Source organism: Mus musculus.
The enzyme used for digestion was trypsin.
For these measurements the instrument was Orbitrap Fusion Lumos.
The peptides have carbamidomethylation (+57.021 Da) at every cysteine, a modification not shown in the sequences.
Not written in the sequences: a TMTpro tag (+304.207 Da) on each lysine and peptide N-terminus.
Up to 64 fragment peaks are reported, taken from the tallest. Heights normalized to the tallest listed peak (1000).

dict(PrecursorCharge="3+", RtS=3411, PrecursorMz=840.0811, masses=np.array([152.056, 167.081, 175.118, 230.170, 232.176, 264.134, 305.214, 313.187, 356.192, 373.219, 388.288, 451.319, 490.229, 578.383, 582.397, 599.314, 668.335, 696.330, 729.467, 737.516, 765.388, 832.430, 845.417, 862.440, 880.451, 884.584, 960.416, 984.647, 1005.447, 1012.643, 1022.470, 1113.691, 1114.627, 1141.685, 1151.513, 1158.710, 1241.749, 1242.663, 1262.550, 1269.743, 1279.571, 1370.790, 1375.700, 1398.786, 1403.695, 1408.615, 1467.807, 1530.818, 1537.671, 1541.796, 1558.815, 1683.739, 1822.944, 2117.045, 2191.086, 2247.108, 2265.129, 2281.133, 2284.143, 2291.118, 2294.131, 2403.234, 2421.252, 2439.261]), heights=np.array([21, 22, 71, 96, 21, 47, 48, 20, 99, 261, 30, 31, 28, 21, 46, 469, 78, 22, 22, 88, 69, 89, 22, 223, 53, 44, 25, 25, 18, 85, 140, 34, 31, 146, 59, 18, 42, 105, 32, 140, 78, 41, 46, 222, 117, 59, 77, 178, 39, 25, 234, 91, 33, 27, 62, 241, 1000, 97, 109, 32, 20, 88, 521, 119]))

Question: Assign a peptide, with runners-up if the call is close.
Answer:
  KFQEQECPPS[Phospho]PEPTR (secure)

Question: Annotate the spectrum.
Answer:
ion	m/z
y1	175.118
y3	373.219
y5	599.314
y8	960.416
b1	737.516
b2	884.584
b3	1012.643
b4	1141.685
b5	1269.743
b6	1398.786
b7	1558.815
y3-NH3	356.192
y6-H3PO4	668.335
y7-H3PO4	765.388
y8-H3PO4	862.440
y9-H3PO4	1022.470
y10-H3PO4	1151.513
y11-H3PO4	1279.571
y12-H3PO4	1408.615
y14-H3PO4	1683.739
b7-NH3	1541.796
a3	984.647
a4	1113.691
a5	1241.749
a6	1370.790
a7	1530.818
intact tag	305.214

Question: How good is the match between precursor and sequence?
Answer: The error is -0.2 ppm, given a calculated m/z of 840.0813.

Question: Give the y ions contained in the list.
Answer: y1, y3, y5 and y8.

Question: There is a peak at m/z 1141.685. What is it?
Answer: The signal at m/z 1141.685 is annotated b4: the first 4 residues (KFQE), charge 1+.